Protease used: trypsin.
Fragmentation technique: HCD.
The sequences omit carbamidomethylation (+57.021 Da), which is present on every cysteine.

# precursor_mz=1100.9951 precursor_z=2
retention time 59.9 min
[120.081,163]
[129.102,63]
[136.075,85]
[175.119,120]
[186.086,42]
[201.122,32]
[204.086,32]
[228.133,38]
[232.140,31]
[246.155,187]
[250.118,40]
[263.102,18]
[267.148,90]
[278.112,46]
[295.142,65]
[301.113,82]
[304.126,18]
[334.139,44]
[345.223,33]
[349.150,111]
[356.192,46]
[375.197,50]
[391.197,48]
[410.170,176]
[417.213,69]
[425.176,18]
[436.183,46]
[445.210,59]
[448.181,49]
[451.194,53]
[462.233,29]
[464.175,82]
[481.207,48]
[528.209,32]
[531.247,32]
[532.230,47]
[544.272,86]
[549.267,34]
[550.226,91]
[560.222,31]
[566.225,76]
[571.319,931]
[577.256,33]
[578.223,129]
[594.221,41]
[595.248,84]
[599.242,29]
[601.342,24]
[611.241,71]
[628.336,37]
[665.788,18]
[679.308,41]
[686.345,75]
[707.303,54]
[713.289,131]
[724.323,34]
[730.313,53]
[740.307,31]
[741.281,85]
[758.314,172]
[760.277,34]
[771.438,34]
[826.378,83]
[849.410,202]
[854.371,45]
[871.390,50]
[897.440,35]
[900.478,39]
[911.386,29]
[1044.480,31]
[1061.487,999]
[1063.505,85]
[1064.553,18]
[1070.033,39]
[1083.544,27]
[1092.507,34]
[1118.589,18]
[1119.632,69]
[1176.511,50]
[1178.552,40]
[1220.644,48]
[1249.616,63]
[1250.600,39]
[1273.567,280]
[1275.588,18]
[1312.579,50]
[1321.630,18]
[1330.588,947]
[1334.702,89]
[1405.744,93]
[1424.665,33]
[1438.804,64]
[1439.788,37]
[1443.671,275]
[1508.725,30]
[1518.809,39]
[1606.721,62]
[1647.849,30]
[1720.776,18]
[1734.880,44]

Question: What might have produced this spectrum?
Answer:
1. FFDANYIGPDPDYDPVEAR, 99%

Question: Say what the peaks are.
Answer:
y1: 175.119
y2: 246.155
y3: 375.197
y5: 571.319
y6: 686.345
y7: 849.410
y9: 1061.487
y9^2+: 531.247
y10: 1176.511
y11: 1273.567
y12: 1330.588
y13: 1443.671
y14: 1606.721
y15: 1720.776
b2: 295.142
b3: 410.170
b4: 481.207
b5: 595.248
b6: 758.314
b7: 871.390
y12-H2O: 1312.579
b5-NH3: 578.223
b6-H2O: 740.307
b6-NH3: 741.281
b7-NH3: 854.371
b8-NH3: 911.386
a2: 267.148
a6: 730.313
internal AN: 186.086
internal NY-CO: 250.118
internal FD: 263.102
internal NY: 278.112
internal DAN: 301.113
internal FDA: 334.139
internal ANY: 349.150
internal NYI: 391.197
internal FDAN: 448.181
internal ANYI: 462.233
internal DANY: 464.175
immonium F: 120.081
immonium Y: 136.075

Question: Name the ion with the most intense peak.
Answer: m/z 1061.487, ion y9, the last 9 residues (PDYDPVEAR), charge 1+.

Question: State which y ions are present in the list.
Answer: y1, y2, y3, y5, y6, y7, y9, y10, y11, y12, y13, y14 and y15.

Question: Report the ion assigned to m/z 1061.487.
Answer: m/z 1061.487 is assigned as y9, that is, the last 9 residues (PDYDPVEAR), charge 1+.

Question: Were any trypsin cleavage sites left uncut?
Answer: None present.